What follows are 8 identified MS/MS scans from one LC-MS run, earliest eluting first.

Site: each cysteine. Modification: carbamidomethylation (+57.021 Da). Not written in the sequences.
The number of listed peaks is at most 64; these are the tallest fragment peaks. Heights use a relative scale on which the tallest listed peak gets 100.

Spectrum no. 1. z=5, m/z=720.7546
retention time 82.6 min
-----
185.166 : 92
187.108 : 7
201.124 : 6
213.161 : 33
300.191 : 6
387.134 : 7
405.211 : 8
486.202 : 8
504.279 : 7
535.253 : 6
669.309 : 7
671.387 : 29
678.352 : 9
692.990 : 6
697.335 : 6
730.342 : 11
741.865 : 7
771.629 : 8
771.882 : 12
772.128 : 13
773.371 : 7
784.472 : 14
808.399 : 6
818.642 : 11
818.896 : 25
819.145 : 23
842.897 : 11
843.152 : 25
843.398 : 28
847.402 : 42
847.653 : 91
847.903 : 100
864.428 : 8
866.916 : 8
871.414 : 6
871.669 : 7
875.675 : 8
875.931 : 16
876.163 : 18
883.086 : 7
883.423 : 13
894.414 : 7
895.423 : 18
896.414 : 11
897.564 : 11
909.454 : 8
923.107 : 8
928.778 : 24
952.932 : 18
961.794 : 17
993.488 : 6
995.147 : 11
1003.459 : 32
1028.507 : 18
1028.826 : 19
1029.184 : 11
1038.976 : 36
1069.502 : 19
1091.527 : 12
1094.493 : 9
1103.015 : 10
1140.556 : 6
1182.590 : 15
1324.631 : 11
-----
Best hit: VLDGMTVVHSIELQATDGHDRPFTDCSIVNSGK via the M+1 peak
Chance of being right: 0.99
Molecular formula: C152H244N44O53S2
Matched intensity: 41%
Bond coverage: 16 of 32
Fragment annotation: 405.211: y4 | 504.279: y5 | 864.428: y8 | 1324.631: y12 | 866.916: y15++ | 895.423: y16++ | 952.932: y17++ | 1003.459: y18++ | 669.309: y18+++ | 1038.976: y19++ | 692.990: y19+++ | 1103.015: y20++ | 773.371: y21+++ | 883.086: y24+++ | 928.778: y25+++ | 961.794: y26+++ | 1028.507: y28+++ | 213.161: b2 | 187.108: y2-NH3 | 847.402: y8-NH3 | 1094.493: y20-NH3++ | 993.488: b19-H2O++ | 185.166: a2 | 300.191: a3 | 883.423: y24+++ M+1

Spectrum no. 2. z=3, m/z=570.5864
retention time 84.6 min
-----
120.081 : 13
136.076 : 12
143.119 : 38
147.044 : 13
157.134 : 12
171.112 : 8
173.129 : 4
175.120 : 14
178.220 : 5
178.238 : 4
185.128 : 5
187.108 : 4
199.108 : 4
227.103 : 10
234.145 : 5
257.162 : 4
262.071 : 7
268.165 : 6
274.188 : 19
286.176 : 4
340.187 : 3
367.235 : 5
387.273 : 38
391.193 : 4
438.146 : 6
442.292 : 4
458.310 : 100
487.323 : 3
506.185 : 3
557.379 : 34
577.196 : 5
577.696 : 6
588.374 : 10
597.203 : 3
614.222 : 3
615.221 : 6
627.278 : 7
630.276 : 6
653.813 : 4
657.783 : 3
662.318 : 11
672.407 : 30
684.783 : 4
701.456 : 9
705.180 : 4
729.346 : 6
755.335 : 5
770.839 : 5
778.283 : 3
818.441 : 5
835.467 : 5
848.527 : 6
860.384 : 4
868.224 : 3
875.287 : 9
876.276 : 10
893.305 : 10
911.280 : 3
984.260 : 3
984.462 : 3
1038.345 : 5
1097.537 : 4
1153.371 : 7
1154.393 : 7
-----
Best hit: GIPEFYDYDVALVR with an iron(III) ion in place of three protons (+52.911 Da); the site is not settled
Chance of being right: 0.90
Fragment annotation: 175.120: y1 | 274.188: y2 | 387.273: y3 | 458.310: y4 | 557.379: y5 | 672.407: y6 | 835.467: y7 | 171.112: b2 | 268.165: b3 | 875.287: b7 | 1038.345: b8 | 1153.371: b9 | 257.162: y2-NH3 | 818.441: y7-NH3 | 143.119: a2 | 157.134: int. AL-CO | 185.128: int. AL | 705.180: int. PE[Cation:Fe]FYD | 120.081: imm(F) | 136.076: imm(Y)

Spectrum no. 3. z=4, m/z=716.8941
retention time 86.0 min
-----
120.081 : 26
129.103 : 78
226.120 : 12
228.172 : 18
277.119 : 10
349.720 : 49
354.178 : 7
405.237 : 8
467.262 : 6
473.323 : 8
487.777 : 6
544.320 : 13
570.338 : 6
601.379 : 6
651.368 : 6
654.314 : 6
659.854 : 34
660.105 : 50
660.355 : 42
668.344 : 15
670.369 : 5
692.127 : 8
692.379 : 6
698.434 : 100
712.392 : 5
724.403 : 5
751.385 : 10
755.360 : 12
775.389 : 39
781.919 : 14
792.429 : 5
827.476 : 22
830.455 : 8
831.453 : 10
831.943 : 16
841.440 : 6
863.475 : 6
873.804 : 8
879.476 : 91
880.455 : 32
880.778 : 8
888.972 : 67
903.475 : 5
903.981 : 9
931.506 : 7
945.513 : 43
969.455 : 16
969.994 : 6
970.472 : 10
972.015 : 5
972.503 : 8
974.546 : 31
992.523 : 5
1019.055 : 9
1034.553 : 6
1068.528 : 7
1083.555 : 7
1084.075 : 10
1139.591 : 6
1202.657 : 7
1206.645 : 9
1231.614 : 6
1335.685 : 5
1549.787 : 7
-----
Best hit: VKPQQLVQHFEIDVDIFEPQGIRK via the M+1 peak
Chance of being right: 0.99
Molecular formula: C131H207N35O37
Matched intensity: 75%
Bond coverage: 12 of 23
Fragment annotation: 473.323: y4 | 601.379: y5 | 698.434: y6 | 349.720: y6++ | 827.476: y7 | 974.546: y8 | 487.777: y8++ | 544.320: y9++ | 1202.657: y10 | 651.368: y11++ | 903.475: y15++ | 972.015: y16++ | 879.476: y22+++ | 659.854: y22++++ | 228.172: b2 | 724.403: b12++ | 781.919: b13++ | 831.453: b14++ | 888.972: b15++ | 945.513: b16++ | 1019.055: b17++ | 129.103: y1-H2O | 405.237: y7-H2O++ | 880.455: b15-NH3++ | 712.392: precursor-NH3++++ | 226.120: int. PQ | 277.119: int. FE | 354.178: int. PQQ | 467.262: int. PQQL | 120.081: imm(F) | 660.105: y22++++ M+1 | 660.355: y22++++ M+2 | 903.981: y15++ M+1

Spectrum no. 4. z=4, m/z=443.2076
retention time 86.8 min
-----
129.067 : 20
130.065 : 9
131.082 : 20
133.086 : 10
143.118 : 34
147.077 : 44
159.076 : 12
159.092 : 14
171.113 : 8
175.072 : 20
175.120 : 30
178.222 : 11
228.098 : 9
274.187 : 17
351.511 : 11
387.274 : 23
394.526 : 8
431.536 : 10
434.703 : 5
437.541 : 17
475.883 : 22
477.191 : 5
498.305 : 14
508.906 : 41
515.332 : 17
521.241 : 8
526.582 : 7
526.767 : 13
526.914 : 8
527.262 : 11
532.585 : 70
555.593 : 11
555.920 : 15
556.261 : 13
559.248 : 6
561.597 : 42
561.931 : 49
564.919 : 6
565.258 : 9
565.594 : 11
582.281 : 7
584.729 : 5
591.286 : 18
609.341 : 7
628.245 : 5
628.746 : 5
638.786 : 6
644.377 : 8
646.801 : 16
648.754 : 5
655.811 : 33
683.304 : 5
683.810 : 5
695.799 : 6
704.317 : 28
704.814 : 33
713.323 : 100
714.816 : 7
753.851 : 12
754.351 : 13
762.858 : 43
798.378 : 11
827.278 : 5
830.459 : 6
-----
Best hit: SSAVDEEALWEQLVR plus a calcium ion in place of two protons (+37.947 Da), site not determined
Chance of being right: 0.90
Fragment annotation: 175.120: y1 | 274.187: y2 | 387.274: y3 | 515.332: y4 | 644.377: y5 | 830.459: y6 | 591.286: y9++ | 655.811: y10++ | 713.323: y11++ | 762.858: y12++ | 798.378: y13++ | 175.072: b2 | 827.278: b8 | 498.305: y4-NH3 | 582.281: y9-H2O++ | 646.801: y10-H2O++ | 704.317: y11-H2O++ | 704.814: y11-NH3++ | 753.851: y12-H2O++ | 754.351: y12-NH3++ | 228.098: b3-H2O | 147.077: a2 | 131.082: int. SA-CO | 143.118: int. AV-CO | 159.076: int. SA | 171.113: int. AV | 159.092: imm(W)

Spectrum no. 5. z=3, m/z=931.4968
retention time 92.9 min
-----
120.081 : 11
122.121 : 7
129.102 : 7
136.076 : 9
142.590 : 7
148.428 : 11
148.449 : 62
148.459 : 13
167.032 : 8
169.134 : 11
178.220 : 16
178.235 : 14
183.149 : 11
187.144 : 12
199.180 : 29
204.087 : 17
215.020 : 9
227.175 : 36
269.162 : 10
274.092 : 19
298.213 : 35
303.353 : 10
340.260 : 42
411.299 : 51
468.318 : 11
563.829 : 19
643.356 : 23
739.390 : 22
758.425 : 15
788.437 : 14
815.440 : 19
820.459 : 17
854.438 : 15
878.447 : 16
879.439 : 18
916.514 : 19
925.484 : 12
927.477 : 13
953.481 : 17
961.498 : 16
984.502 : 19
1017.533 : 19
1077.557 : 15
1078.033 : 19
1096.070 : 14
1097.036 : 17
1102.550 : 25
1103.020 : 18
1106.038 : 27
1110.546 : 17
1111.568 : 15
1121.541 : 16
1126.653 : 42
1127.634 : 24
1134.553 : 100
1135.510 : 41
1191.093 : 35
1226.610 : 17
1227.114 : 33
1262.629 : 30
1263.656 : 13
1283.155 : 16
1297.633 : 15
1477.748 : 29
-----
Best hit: ILLAIGGWNFGTAPFTAM[Oxidation]VATPENRK via the M+1 peak
Chance of being right: 0.90
Molecular formula: C128H199N33O35S
Matched intensity: 46%
Bond coverage: 10 of 25
Fragment annotation: 643.356: y5 | 815.440: y7 | 1477.748: y13 | 739.390: y13++ | 927.477: y17++ | 984.502: y18++ | 1106.038: y20++ | 1134.553: y21++ | 1191.093: y22++ | 1226.610: y23++ | 1283.155: y24++ | 227.175: b2 | 340.260: b3 | 411.299: b4 | 129.102: y1-H2O | 1097.036: y20-H2O++ | 1102.550: y21-CH4SO++ | 199.180: a2 | 925.484: precursor-NH3+++ | 298.213: int. LLA | 120.081: imm(F) | 1227.114: y23++ M+1

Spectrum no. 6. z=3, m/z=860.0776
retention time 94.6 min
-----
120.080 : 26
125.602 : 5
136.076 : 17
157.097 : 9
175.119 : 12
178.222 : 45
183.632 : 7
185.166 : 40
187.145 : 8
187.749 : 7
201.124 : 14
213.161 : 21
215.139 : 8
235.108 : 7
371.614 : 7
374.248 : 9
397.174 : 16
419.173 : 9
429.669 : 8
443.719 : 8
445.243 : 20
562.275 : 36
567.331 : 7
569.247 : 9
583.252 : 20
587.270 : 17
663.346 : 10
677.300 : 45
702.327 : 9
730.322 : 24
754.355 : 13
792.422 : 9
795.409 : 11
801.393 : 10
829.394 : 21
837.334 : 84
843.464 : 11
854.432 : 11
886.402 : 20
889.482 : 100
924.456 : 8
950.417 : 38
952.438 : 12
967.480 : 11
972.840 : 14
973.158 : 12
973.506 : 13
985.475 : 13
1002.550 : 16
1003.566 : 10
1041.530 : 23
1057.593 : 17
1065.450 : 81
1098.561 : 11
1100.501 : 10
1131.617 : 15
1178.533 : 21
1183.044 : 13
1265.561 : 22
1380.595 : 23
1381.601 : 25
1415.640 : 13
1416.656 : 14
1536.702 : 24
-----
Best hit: IVPSPDWFVGVDSLDLCDGGSWR via the M+1 peak
Chance of being right: 0.99
Molecular formula: C116H169N29O36S
Matched intensity: 54%
Bond coverage: 13 of 22
Fragment annotation: 175.119: y1 | 562.275: y5 | 677.300: y6 | 837.334: y7 | 419.173: y7++ | 950.417: y8 | 1065.450: y9 | 1178.533: y10 | 1265.561: y11 | 1380.595: y12 | 1536.702: y14 | 1183.044: y21++ | 213.161: b2 | 795.409: b7 | 1041.530: b9 | 1098.561: b10 | 924.456: b8-H2O | 185.166: a2 | 157.097: int. VG | 201.124: int. SL | 397.174: int. PSPD | 583.252: int. PSPDW | 702.327: int. PDWFVG | 730.322: int. PSPDWF | 120.080: imm(F) | 1381.601: y12 M+1

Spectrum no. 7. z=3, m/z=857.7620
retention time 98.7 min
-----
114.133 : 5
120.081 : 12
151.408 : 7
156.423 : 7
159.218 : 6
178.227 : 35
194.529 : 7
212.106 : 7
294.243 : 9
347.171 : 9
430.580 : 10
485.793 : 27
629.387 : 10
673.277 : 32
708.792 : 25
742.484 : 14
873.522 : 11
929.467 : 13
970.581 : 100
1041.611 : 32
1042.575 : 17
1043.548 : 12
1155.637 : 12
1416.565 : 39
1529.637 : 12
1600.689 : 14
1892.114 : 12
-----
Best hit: TGGMAFHSYFMDAIAPMLLQQLK via the M+1 peak
Chance of being right: 0.90
Molecular formula: C117H180N28O31S3
Matched intensity: 66%
Bond coverage: 7 of 22
Fragment annotation: 629.387: y5 | 742.484: y6 | 873.522: y7 | 970.581: y8 | 485.793: y8++ | 1041.611: y9 | 673.277: b12++ | 1416.565: b13 | 708.792: b13++ | 1529.637: b14 | 1600.689: b15 | 120.081: imm(F)

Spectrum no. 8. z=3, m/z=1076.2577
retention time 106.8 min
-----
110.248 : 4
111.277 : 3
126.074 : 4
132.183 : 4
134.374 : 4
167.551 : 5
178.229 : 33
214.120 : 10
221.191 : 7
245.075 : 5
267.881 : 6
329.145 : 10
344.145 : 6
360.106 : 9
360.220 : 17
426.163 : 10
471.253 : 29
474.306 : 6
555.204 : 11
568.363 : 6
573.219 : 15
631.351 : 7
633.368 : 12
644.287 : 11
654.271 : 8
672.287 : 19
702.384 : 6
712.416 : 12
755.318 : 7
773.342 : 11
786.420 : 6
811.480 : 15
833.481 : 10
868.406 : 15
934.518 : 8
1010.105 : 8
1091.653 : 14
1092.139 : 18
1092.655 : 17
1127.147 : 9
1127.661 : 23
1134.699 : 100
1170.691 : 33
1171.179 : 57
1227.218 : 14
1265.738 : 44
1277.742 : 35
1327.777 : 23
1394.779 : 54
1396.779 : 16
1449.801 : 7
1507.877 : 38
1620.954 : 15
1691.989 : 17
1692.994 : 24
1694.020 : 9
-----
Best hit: GGVDDEVTLSAYITIALLEMPLLVTHSIVR via the M+1 peak
Chance of being right: 0.99
Molecular formula: C145H241N35O45S
Matched intensity: 64%
Bond coverage: 18 of 29
Fragment annotation: 474.306: y4 | 712.416: y6 | 811.480: y7 | 1134.699: y10 | 1265.738: y11 | 633.368: y11++ | 1394.779: y12 | 1507.877: y13 | 1620.954: y14 | 1691.989: y15 | 1010.105: y18++ | 1091.653: y19++ | 1127.147: y20++ | 1170.691: y21++ | 1227.218: y22++ | 1277.742: y23++ | 214.120: b3 | 329.145: b4 | 573.219: b6 | 672.287: b7 | 773.342: b8 | 426.163: b5-H2O | 555.204: b6-H2O | 654.271: b7-H2O | 755.318: b8-H2O | 868.406: b9-H2O | 644.287: a7 | 344.145: int. DEV | 360.106: int. DDE | 1692.994: y15 M+1

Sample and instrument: The protease here was trypsin. Instrument: Orbitrap Fusion Lumos, HCD.